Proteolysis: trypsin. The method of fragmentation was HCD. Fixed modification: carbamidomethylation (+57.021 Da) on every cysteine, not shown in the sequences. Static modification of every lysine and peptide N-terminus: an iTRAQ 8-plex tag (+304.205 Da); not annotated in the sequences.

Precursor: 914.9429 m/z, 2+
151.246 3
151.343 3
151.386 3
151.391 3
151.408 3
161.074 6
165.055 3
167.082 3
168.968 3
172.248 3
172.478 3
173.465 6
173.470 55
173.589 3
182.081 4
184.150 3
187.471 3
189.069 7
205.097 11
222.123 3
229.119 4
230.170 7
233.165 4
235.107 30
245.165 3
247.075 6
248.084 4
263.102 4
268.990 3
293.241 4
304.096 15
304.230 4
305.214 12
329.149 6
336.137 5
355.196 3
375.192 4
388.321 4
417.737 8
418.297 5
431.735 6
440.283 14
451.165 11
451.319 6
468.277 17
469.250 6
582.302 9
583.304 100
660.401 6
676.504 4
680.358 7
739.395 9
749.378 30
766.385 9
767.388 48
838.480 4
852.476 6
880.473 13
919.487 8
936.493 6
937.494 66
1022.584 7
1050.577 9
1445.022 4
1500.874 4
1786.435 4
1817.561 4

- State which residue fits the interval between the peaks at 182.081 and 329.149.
  The spacing comes out at 147.068. That corresponds to phenylalanine (F), residue mass 147.068.

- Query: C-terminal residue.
  Tyrosine (Y)

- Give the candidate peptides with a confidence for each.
  YDPSIGIFGMDFY
Match confidence: 99%

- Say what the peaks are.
  161.074 is int GM-28, 182.081 is y1, 189.069 is int GM, 205.097 is int FG, 235.107 is int DF-28, 247.075 is int MD, 263.102 is int DF, 304.096 is int GMD, 305.214 is tag ion, 329.149 is y2, 336.137 is int FGM, 355.196 is int PSIG, 440.283 is a1, 451.165 is int FGMD, 468.277 is b1, 583.304 is b2, 680.358 is b3, 739.395 is a4, 749.378 is b4-18, 767.388 is b4, 852.476 is a5, 880.473 is b5, 919.487 is b6-18, 937.494 is b6, 1022.584 is a7, 1050.577 is b7

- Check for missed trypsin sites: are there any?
  No, none.